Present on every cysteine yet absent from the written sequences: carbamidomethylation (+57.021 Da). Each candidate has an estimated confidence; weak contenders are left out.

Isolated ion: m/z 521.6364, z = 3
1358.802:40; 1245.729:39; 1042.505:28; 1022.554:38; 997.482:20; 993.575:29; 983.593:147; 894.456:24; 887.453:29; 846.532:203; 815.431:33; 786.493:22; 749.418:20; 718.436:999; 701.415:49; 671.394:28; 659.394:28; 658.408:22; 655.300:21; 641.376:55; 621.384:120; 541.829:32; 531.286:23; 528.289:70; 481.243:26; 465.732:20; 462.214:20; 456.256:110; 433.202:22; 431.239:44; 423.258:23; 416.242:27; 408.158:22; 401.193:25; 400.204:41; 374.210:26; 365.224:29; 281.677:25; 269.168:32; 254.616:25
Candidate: GFIYVHKPPVHIR - confident
Elemental formula: C76H115N21O15; Calculated mass: 1561.8882 Da; Intensity explained: 67%; Cleavages seen: 7 of 12; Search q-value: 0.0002; Protein match: FACT complex subunit SSRP1 (SSRP1, Q08945); Taxon: Homo sapiens; Neutral mass: 1561.887 Da
Assigned peaks: y6 (718.436), y7 (846.532), y8 (983.593), y5 (621.384), y6-NH3 (701.415), internal PPVH (431.239), y11 (1358.802), y10 (1245.729), b9-NH3 (1022.554), y9^2 (541.829), y11-NH3^2 (671.394), b4 (481.243)

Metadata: Species sampled: Homo sapiens. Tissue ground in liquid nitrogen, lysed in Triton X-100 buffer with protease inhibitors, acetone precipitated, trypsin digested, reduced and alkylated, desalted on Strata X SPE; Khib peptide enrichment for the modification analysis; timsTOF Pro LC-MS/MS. The proteins were cleaved with trypsin. Mass spectrometer used: timsTOF Pro. Note that fragments of known charge are reported as if singly charged.